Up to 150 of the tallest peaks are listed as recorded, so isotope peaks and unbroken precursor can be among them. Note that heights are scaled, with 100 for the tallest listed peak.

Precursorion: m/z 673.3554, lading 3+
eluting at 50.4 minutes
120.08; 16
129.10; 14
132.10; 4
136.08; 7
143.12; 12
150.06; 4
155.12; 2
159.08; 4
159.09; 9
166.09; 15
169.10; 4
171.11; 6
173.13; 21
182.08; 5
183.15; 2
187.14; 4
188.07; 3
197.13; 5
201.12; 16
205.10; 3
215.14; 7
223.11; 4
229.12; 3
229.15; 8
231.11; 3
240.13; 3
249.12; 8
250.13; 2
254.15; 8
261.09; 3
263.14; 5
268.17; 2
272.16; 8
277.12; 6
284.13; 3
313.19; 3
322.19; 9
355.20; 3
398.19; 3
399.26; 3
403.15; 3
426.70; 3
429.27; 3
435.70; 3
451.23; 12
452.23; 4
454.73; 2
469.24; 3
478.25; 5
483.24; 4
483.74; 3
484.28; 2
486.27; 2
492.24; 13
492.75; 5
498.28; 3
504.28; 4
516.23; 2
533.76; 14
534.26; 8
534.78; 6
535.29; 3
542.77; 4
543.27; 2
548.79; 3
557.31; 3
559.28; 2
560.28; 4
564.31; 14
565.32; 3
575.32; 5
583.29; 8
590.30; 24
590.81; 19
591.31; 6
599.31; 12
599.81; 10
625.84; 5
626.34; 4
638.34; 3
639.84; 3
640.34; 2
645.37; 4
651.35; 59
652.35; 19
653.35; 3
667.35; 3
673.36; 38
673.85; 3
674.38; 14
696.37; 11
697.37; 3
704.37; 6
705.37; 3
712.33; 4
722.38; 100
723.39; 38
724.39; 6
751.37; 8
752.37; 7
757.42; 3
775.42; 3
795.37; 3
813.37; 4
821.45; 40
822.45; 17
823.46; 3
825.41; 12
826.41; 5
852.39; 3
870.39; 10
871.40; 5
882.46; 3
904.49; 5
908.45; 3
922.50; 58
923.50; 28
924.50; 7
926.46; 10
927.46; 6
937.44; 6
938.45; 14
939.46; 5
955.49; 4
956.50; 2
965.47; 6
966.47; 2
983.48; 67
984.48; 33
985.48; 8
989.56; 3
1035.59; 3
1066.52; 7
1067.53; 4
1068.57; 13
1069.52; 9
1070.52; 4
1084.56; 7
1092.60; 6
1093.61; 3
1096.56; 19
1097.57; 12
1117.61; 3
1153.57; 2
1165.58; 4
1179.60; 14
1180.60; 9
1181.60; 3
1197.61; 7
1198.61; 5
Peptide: IPRDVDETGITVASLERF, probability 0.99
Modifications: none; Elemental formula: C88H144N24O30; Backbone bonds with an ion: 12 of 17; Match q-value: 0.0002; From protein: Zinc finger CCCH domain-containing protein 15 (ZC3H15, Q8WU90); Location: 338-355; Species: Homo sapiens
Peaks accounted for:
ion	m/z
y6	722.38
b9	983.48
y5	651.35
y8	922.50
y7	821.45
y6 M+1	723.39
b9 M+1	984.48
y8 M+1	923.50
b11-18^2	590.30
internal TV-28	173.13
b11-18^2 M+1	590.81
b10	1096.56
y5 M+1	652.35
y7 M+1	822.45
internal TV	201.12
imm. F	120.08
y1	166.09
b11-18	1179.60
y4	564.31
a10	1068.57
b9^2	492.24
y3	451.23
b7	825.41
b11^2	599.31
b10 M+1	1097.57
internal GI-28	143.12
b6	696.37
b8	926.46
b11^2 M+1	599.81
b11-18 M+1	1180.60
y2	322.19
b9 M+2	985.48
internal TGI-18	254.15
internal TGI	272.16
b11	1197.61
y8 M+2	924.50
internal IT	215.14
y6 M+2	724.39
b9-18	965.47
b11-18^2 M+2	591.31
y6-18	704.37
b8 M+1	927.46
internal GI	171.11
y10	1092.60
b7 M+1	826.41
b9^2 M+1	492.75
b11 M+1	1198.61
internal IT-18	197.13
y8-18	904.49
b9-18^2	483.24
internal TG	159.08
internal PRDVDE	712.33
a9	955.49
internal IT-28	187.14
y3 M+1	452.23
b9-18^2 M+1	483.74
y6-18 M+1	705.37
b11-18 M+2	1181.60
b6 M+1	697.37
b10^2	548.79
y9	1035.59
internal DETG	403.15
b8-18	908.45
y5 M+2	653.35
y4 M+1	565.32
b12-18^2	639.84
y7 M+2	823.46
prec-18^3	667.35
y10 M+1	1093.61
a2	183.15
b8-18^2	454.73
b9-18 M+1	966.47
b12-18^2 M+1	640.34

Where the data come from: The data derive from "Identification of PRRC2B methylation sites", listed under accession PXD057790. The sample analysed here came from Homo sapiens. Sample details: strain: HEK 293T; extract: chymotrypsin digest. Digestion enzyme: chymotrypsin. Fragmentation was carried out by HCD, with Q Exactive as the instrument.